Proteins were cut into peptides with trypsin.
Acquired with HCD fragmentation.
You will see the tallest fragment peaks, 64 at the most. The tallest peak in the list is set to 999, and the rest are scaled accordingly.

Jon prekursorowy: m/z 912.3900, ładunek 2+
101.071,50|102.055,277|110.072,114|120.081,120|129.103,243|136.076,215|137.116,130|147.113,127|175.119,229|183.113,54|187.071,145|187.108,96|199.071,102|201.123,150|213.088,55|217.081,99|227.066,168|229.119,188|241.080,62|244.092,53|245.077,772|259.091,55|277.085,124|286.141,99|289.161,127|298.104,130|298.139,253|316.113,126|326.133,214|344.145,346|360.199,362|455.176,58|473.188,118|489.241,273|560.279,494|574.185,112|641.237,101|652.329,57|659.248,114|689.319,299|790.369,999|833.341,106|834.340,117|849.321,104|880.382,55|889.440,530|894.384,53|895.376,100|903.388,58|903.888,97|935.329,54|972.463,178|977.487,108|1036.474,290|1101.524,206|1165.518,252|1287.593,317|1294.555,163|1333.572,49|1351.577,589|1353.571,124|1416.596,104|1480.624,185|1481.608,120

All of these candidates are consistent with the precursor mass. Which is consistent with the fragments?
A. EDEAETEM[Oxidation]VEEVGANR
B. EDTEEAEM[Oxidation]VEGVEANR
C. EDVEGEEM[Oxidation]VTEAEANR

C, EDVEGEEM[Oxidation]VTEAEANR. The matched b and y ions number 4 for A, 5 for B and 18 for C.

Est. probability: 99%
Ion assignments:
a1+	102.055
y1+	175.119
VT-H2O internal	183.113
EG internal	187.071
VT internal	201.123
a2+	217.081
b2-H2O+	227.066
VE internal	229.119
EE-H2O internal	241.080
b2+	245.077
EE internal	259.091
EM[Oxidation] internal	277.085
VEG internal	286.141
y2+	289.161
EGE-H2O internal	298.104
EGE internal	316.113
b3-H2O+	326.133
b3+	344.145
y3+	360.199
b4-H2O+	455.176
b4+	473.188
y4+	489.241
y5+	560.279
b6-H2O+	641.237
b6+	659.248
y6+	689.319
y7+	790.369
p-CH4SO++	880.382
y8+	889.440
b8+	935.329
y9+	1036.474
y10+	1165.518
y11+	1294.555
y12-H2O+	1333.572
y12+	1351.577
y13+	1480.624